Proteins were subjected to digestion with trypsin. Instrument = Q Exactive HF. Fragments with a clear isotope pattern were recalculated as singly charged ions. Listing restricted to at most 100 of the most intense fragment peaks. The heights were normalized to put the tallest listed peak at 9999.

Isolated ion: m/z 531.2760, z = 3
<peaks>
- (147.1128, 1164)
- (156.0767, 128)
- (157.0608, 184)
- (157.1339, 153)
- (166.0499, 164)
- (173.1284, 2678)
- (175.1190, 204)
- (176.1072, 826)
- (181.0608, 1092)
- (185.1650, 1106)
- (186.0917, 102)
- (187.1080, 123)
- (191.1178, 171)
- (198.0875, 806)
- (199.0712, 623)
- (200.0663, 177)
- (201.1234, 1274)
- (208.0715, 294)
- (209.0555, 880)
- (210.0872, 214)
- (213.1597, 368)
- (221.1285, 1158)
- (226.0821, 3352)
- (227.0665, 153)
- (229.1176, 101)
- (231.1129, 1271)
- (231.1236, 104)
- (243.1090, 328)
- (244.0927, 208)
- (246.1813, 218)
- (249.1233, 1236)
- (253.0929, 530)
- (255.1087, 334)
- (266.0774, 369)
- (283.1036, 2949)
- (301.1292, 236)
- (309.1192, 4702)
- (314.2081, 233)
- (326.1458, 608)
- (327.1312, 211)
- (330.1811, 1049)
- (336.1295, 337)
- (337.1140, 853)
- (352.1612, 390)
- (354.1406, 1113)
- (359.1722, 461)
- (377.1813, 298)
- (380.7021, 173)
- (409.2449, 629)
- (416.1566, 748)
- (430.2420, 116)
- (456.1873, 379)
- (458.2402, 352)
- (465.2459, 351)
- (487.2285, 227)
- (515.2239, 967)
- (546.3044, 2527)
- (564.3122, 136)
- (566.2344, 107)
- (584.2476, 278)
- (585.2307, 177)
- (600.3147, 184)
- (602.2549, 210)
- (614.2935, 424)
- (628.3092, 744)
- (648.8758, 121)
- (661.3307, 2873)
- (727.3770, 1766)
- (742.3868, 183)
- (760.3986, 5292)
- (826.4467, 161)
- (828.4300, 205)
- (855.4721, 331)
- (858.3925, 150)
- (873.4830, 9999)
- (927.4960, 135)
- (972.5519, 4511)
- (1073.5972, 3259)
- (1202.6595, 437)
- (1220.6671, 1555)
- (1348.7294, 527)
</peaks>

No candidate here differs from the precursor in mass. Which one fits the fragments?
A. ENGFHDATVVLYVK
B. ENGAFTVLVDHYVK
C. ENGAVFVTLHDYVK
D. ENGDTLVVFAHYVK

B: ENGAFTVLVDHYVK. Matching the b and y ions to the spectrum gives 6 for A, 13 for B, 7 for C and 6 for D.

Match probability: 0.99
Peak annotations:
147.1128 y1
173.1284 internal TV-CO
185.1650 internal VL-CO
201.1234 internal TV
213.1597 internal VL
221.1285 internal FT-CO
226.0821 b2-H2O
227.0665 b2-NH3
231.1129 internal FT-H2O
243.1090 internal NGA
244.0927 b2
246.1813 y2
249.1233 internal FT
253.0929 internal DH
283.1036 b3-H2O
301.1292 internal HY
314.2081 internal TVL
352.1612 internal VDH
354.1406 b4-H2O
377.1813 internal GAFT
380.7021 y6++
409.2449 y3
416.1566 internal DHY
465.2459 internal LVDH
515.2239 internal VDHY
546.3044 y4
602.2549 b6-H2O
661.3307 y5
742.3868 y6-H2O
760.3986 y6
855.4721 y7-H2O
873.4830 y7
972.5519 y8
1073.5972 y9
1202.6595 y10-H2O
1220.6671 y10
1348.7294 y12